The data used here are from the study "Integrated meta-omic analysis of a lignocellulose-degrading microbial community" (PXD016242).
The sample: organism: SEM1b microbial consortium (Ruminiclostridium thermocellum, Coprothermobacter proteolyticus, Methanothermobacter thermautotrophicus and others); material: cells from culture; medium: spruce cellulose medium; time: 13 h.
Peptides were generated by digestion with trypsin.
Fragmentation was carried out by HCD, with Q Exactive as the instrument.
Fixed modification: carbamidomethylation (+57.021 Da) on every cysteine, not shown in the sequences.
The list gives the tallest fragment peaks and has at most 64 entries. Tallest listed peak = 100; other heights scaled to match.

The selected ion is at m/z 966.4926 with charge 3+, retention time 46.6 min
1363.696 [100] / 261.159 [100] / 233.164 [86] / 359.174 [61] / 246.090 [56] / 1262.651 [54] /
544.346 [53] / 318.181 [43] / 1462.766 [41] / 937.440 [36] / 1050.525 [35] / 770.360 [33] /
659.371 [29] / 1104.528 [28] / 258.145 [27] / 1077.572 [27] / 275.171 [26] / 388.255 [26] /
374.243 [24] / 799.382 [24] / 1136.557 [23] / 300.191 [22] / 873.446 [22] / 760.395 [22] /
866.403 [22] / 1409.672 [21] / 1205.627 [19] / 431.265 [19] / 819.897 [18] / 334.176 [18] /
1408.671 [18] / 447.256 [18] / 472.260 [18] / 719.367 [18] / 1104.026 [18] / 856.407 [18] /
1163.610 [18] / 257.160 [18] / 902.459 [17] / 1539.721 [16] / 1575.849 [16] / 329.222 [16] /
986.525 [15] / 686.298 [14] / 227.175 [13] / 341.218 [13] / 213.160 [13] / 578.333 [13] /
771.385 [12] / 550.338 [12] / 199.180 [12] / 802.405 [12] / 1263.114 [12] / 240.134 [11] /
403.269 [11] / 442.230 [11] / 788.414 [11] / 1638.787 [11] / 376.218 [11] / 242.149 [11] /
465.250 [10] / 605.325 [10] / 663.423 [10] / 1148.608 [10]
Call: FLLFGLPSEKDEIGSQSFNEN(deam)GVIQK - 90%
Elemental formula: C131H201N31O43
Theoretical neutral mass: 2896.4495 Da
Error: +2.2 ppm
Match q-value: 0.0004
Protein: Delta-aminolevulinic acid dehydratase (Cthe_2529, A3DIF2)
Measured neutral mass: 2896.456 Da
Ions assigned:
mz,ion
275.171,y2
388.255,y3
544.346,y5
659.371,y6
788.414,y7
902.459,y8
1136.557,y10
1408.671,y13
1104.026,y20++
261.159,b2
374.243,b3
578.333,b5
257.160,y2-H2O
258.145,y2-NH3
771.385,y7-NH3
986.525,b9-H2O
233.164,a2
550.338,a5
318.181,LFG internal
341.218,VIQ internal
431.265,LLFG internal
442.230,PSEK internal
686.298,PSEKDE internal
1104.528,y20++ isotope
1409.672,y13 isotope